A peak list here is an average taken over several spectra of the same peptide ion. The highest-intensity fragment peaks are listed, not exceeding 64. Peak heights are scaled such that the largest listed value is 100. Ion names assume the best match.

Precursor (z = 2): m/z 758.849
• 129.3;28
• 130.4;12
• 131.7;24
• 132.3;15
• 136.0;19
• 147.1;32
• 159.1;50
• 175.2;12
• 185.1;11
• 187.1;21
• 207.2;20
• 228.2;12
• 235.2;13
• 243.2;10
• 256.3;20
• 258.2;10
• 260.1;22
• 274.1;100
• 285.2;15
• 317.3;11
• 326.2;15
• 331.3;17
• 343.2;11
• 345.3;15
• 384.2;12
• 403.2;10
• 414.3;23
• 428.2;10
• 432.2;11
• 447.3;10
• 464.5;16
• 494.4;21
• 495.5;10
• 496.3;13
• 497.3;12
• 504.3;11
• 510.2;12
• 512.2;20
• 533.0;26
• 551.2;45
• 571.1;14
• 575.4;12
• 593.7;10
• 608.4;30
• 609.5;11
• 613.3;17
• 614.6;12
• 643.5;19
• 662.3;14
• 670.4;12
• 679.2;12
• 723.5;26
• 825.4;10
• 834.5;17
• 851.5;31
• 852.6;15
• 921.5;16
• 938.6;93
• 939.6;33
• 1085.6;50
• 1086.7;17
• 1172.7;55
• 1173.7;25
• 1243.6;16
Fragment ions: 147.1 = y1+ +K; 260.1 = y2+ +L; 331.3 = y3+ +A; 494.4 = y4+ +Y; 608.4 = y5+ +N; 723.5 = y6+ +D; 851.5 = y7+ +Q; 938.6 = y8+ +S; 1085.6 = y9+ +F; 1172.7 = y10+ +S; 1243.6 = y11+ +A; 159.1 = b2+ +SA; 274.1 = b3+ +D; 345.3 = b4+ +A; 432.2 = b5+ +S; 243.2 = y2-NH3+; 921.5 = y8-NH3+; 414.3 = b5-H2O+; 317.3 = a4+; 136.0 = immonium Y; 609.5 = y5+ M+1; 852.6 = y7+ M+1; 939.6 = y8+ M+1; 1086.7 = y9+ M+1; 1173.7 = y10+ M+1
Peptide call: SADASFSQDNYALK (99%)
PTMs: none | Theoretical neutral mass: 1515.6842 Da | Bonds covered: 12 of 13

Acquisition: The sample derives from Zea mays. Fragmentation technique: HCD. Fragments were measured at unit resolution, so match them within 0.5 m/z.